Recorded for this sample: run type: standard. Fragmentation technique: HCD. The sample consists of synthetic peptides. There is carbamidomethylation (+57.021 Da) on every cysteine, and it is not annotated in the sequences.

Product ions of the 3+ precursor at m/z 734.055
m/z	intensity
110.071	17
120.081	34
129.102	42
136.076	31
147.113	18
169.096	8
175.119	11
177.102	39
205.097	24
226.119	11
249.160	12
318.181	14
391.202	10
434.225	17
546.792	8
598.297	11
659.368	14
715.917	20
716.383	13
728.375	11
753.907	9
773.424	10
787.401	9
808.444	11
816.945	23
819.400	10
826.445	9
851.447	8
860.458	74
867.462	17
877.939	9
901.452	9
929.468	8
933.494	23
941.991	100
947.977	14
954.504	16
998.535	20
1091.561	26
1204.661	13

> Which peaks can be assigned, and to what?
110.07: imm. H
120.08: imm. F
129.10: y1-H2O
136.08: imm. Y
147.11: y1
177.10: a2
205.10: b2
318.18: b3
434.23: y4
659.37: y11^2
715.92: y12^2
728.38: parent-NH3^3
773.42: y13^2
808.44: y7-H2O
816.95: y14^2
826.45: y7
851.45: y15-H2O^2
860.46: y15^2
941.99: y16^2
954.50: y8
998.54: y17^2
1091.56: y9
1204.66: y10

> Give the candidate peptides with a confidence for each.
GFIYSSDLLIHQRVHTGEK
Confidence in the match: 0.99

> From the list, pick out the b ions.
b2 and b3.

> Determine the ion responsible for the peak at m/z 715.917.
At m/z 715.917: y12^2, corresponding to the last 12 residues (LLIHQRVHTGEK), charge 2+.

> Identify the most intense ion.
That peak, m/z 941.991, is y16^2: the last 16 residues (YSSDLLIHQRVHTGEK), charge 2+.